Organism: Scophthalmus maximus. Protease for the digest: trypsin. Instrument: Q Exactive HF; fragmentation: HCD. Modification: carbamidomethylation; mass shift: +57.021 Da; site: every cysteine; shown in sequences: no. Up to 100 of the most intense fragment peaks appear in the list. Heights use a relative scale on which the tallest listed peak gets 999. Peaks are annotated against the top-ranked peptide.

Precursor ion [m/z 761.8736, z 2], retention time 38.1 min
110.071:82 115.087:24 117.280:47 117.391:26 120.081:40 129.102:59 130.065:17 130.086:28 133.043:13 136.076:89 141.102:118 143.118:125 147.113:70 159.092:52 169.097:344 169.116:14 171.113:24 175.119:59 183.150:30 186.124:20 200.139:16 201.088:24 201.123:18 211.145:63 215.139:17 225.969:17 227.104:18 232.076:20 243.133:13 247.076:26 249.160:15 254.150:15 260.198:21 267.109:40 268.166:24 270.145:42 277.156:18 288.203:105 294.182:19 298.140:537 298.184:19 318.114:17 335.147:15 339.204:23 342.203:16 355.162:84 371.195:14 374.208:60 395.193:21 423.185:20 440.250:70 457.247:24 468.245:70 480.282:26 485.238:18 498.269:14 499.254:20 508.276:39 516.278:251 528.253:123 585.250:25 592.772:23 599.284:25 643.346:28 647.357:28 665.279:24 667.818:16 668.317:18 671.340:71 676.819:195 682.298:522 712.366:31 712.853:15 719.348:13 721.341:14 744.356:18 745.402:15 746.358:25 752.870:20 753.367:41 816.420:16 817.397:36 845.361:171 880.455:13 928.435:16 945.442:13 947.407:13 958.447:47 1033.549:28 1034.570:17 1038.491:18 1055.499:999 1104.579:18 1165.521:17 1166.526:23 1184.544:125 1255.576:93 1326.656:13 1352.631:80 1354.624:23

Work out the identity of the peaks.
y1: 175.119
y2: 335.147
y4: 585.250
y5: 682.298
y6: 845.361
y6^2: 423.185
y7: 958.447
y8: 1055.499
y8^2: 528.253
y9: 1184.544
y9^2: 592.772
y10: 1255.576
y11: 1352.631
y11^2: 676.819
b2: 171.113
b3: 268.166
b4: 339.204
b5: 468.245
y9-18: 1166.526
y11-18^2: 667.818
a2: 143.118
a5: 440.250
parent-18^2: 752.870
PA-28 internal: 141.102
PA internal: 169.097
IP-28 internal: 183.150
AE internal: 201.088
IP internal: 211.145
EP internal: 227.104
LY-28 internal: 249.160
LY internal: 277.156
PAE internal: 298.140
PLY internal: 374.208
PAEP internal: 395.193
PAEPL internal: 508.276
PAEPLY internal: 671.340
imm. C(cam): 133.043
imm. Y: 136.076
y11-18^2 isotope: 668.317

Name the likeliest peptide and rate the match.
1. GIPAEPLYPSYCR: 99%